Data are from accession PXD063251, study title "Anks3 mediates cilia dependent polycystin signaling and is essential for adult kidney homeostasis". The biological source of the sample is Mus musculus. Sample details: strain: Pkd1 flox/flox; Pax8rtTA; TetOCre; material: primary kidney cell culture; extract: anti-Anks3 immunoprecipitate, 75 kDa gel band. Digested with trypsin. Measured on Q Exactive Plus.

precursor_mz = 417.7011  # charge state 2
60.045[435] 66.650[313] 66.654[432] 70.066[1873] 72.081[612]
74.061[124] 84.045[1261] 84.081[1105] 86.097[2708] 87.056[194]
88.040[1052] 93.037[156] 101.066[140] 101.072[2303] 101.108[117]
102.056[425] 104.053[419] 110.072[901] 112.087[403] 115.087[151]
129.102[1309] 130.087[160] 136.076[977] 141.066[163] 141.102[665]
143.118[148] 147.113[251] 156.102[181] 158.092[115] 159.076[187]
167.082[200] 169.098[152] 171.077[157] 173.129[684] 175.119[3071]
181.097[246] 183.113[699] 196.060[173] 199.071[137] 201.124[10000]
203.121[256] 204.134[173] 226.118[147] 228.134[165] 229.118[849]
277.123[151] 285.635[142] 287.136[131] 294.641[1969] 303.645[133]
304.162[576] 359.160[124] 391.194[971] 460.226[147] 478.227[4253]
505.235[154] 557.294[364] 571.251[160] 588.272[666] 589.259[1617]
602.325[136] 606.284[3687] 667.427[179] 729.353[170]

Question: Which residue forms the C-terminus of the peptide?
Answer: Residue: arginine (R).

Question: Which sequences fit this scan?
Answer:
#1 DLQSSER, probability 95%

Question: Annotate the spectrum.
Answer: 60.045 (S immonium); 84.045 (E-H2O immonium); 86.097 (L/I immonium); 88.040 (a1); 101.072 (Q immonium); 102.056 (E immonium); 112.087 (R-NH3 immonium); 158.092 (y1-NH3); 175.119 (y1); 201.124 (a2); 229.118 (b2); 287.136 (y2-NH3); 294.641 (y5-H2O^2); 303.645 (y5^2); 304.162 (y2); 391.194 (y3); 478.227 (y4); 588.272 (y5-H2O); 589.259 (y5-NH3); 606.284 (y5)